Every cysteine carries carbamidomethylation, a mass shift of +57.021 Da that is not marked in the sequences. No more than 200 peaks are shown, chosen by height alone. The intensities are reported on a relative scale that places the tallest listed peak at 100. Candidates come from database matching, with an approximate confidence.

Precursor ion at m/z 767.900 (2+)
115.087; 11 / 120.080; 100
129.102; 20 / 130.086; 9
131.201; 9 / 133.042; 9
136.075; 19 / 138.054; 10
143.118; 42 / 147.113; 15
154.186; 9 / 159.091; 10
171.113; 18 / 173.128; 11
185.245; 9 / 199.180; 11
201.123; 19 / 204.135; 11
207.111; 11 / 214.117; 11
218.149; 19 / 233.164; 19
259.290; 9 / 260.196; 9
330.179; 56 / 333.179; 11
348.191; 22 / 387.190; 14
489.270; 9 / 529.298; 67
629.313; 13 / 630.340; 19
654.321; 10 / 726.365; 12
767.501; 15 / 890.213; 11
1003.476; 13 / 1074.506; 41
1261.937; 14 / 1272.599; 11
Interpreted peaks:
120.080	Imm-F
529.298	y_5
330.179	b_3-H2O
1074.506	y_10
348.191	b_3
129.102	y_1-H2O
630.340	y_6
218.149	y_2
201.123	b_2
147.113	y_1
1003.476	y_9
333.179	y_3
214.117	int. NV
173.128	a_2
133.042	Imm-C(cam)
130.086	y_1-NH3
Sequence: LSFLACNVTPVDAK
How sure: almost certain, 99%
Modified residues: only the fixed ones | Elemental formula: C68H111N17O21S | Monoisotopic mass: 1533.7861 Da | Bond coverage: 9 of 13 | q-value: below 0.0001 | Order taken from the database: L1-S2, C6-V8, P10-V11

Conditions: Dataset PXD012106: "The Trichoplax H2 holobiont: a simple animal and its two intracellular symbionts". Species: Trichoplax sp. H2. Experimental condition: material: whole animals. The protease used was trypsin. Tandem mass spectra were obtained on Q Exactive by means of HCD fragmentation.